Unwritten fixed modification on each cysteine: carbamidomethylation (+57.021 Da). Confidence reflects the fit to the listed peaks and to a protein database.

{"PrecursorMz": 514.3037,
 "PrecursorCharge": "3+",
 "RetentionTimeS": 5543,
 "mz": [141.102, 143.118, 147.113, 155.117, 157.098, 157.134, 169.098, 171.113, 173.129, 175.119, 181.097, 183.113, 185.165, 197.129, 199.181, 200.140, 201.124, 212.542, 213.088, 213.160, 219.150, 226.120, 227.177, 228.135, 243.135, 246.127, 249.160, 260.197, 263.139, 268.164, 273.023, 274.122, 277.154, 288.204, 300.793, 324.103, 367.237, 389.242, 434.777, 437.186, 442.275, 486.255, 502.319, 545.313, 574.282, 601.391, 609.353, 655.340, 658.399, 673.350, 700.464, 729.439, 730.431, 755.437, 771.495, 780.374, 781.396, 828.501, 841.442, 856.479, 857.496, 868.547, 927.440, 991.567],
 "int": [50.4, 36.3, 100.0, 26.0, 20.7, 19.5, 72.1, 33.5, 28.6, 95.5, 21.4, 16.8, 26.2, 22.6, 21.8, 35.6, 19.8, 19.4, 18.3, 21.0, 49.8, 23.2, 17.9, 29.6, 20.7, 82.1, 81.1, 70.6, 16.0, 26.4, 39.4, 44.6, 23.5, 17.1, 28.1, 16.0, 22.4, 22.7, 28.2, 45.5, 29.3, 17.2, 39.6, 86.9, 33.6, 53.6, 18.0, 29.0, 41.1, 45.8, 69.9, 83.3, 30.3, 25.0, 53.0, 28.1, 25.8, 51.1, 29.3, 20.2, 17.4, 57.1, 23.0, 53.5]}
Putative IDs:
* TKAEGSVPAVVIEIK: confident, 99%
Modified residues: none; Chemical formula: C69H121N17O22; Precursor mass error: +1.3 ppm; Bonds covered: 9 of 14; From protein: Proton-coupled zinc antiporter SLC30A1 (Slc30a1, Q62720); Precursor neutral mass: 1539.889 Da; Residues whose order the peaks leave open: T1-S6
Peak labels: 147.113 = y1 | 260.197 = y2 | 389.242 = y3 | 502.319 = y4 | 601.391 = y5 | 700.464 = y6 | 771.495 = y7 | 868.547 = y8 | 434.777 = y8++ | 574.282 = b6 | 673.350 = b7 | 841.442 = b9 | 655.340 = b7-H2O | 268.164 = VPA internal | 367.237 = VPAV internal

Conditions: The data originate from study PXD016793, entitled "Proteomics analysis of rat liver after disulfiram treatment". The sample was obtained from Rattus norvegicus. Sample details: strain: Sprague-Dawley; material: liver; treatment: disulfiram; dose: 100 mg/kg body weight; medium: standard diet; time: 12 weeks. The protein sample was treated with trypsin for digestion. Instrument used: Q Exactive. Fragmentation used: HCD.